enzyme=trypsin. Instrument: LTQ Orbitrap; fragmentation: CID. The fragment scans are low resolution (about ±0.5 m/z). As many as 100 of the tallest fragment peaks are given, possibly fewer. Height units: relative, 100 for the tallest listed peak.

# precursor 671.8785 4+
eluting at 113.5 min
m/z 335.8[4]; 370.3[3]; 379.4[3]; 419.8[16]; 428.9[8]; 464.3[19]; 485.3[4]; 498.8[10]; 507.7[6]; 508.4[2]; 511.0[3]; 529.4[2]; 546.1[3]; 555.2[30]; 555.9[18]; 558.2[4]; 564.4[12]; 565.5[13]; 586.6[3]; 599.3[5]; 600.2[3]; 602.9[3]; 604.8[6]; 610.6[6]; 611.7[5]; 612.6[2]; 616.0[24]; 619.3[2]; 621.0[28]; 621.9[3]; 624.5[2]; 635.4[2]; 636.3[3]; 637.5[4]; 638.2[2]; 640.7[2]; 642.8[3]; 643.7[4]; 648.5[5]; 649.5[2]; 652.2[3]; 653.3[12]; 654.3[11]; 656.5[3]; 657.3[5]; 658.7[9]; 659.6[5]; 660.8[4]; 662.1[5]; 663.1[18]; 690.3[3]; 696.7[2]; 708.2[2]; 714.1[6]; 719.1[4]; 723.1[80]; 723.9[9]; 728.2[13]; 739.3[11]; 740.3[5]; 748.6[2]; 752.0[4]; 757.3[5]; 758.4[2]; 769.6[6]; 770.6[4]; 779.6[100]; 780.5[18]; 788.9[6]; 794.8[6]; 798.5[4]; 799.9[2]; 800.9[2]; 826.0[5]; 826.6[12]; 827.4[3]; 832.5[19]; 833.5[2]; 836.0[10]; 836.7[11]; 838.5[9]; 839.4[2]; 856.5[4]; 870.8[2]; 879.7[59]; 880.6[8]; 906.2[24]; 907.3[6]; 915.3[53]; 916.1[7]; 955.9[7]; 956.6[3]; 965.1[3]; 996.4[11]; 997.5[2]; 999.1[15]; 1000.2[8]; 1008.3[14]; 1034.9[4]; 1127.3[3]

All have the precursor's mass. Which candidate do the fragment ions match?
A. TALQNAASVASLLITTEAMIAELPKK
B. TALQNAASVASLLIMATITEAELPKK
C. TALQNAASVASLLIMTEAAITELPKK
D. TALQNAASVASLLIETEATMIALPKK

A - TALQNAASVASLLITTEAMIAELPKK. Match counts for b and y ions: 21 for A, 18 for B, 17 for C and 18 for D.

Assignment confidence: 99%
Assignments: 485.3 is y4, 564.4 is b12++, 565.5 is y10++, 599.3 is b6, 600.2 is b6 13C, 616.0 is y11++, 621.0 is b13++, 653.3 is b7-NH3, 723.1 is y13++, 728.2 is b15++, 739.3 is b8-H2O, 757.3 is b8, 758.4 is b8 13C, 779.6 is y14++, 798.5 is y7, 836.0 is y15++, 838.5 is b9-H2O or y24+++, 856.5 is b9, 879.7 is y16++, 906.2 is y17-H2O++, 915.3 is y17++, 996.4 is b11-H2O, 999.1 is y19-H2O++, 1008.3 is y19++